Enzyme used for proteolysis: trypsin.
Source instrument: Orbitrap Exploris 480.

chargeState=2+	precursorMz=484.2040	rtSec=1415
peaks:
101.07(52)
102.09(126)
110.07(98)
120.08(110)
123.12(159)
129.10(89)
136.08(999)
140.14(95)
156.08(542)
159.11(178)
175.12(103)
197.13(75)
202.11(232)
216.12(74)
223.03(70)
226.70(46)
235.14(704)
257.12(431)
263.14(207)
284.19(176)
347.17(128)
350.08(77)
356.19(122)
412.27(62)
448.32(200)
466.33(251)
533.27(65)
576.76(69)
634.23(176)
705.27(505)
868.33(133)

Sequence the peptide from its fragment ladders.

The neutral mass is 966.393 Da for the 2+ precursor at m/z 484.2040.

y series, read from the C-terminus, starting from water plus a proton (19.018):
y1 156.08: +137.06 = H
y2 257.12: +101.04 = T
y3 356.19: +99.07 = V
y5 634.23: +278.04 = possibly C(+45.99) + E (order not shown)
y6 705.27: +71.04 = A
y7 868.33: +163.06 = Y
Spacing between the final y ion and MH+: 99.07 = V

Putting the steps together: VYA[278.04 Da]VTH. This is not a full sequence.

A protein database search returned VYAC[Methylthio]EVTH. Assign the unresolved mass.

- C[Methylthio]E: calculated 278.039, observed 278.04
Calculated mass 966.394 Da; observed 966.393 Da.

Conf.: very high, 99%
Annotation: 156.08 y1, 257.12 y2, 356.19 y3, 634.23 y5, 705.27 y6, 868.33 y7, 263.14 b2, 235.14 a2, 350.08 int(AC[Methylthio]E), 110.07 imm H, 136.08 imm Y